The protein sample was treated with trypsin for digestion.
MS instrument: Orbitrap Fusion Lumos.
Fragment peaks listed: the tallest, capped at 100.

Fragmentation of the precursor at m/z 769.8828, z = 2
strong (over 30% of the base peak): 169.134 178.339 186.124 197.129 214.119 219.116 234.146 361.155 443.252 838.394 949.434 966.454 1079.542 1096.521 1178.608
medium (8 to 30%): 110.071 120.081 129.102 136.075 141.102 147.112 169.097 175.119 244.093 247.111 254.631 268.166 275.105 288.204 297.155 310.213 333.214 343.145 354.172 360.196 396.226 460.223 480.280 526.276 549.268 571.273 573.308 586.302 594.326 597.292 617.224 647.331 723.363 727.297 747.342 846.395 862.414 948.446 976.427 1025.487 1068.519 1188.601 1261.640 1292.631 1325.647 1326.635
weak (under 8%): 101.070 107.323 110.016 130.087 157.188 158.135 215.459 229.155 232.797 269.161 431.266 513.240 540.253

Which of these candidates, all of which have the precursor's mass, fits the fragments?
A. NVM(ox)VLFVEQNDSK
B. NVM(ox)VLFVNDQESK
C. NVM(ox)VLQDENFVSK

Answer: C (NVM(ox)VLQDENFVSK). Matched b and y ion counts: 10 for A, 10 for B and 15 for C.

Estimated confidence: 99%
Ion assignments: [(101.07, "imm(Q)"), (120.08, "imm(F)"), (129.10, "y1-H2O"), (130.09, "y1-NH3"), (147.11, "y1"), (186.12, "a2"), (214.12, "b2"), (219.12, "internal VM(ox)-CO"), (234.15, "y2"), (244.09, "internal QD"), (247.11, "internal VM(ox)"), (297.16, "b3-CH4SO"), (333.21, "y3"), (343.15, "b3-H2O"), (360.20, "internal M(ox)VL"), (361.16, "b3"), (396.23, "b4-CH4SO"), (460.22, "b4"), (480.28, "y4"), (573.31, "b5"), (594.33, "y5"), (723.36, "y6"), (838.39, "y7"), (948.45, "y8-H2O"), (949.43, "y8-NH3"), (966.45, "y8"), (1079.54, "y9"), (1178.61, "y10"), (1261.64, "y11-CH4SO"), (1325.65, "y11")]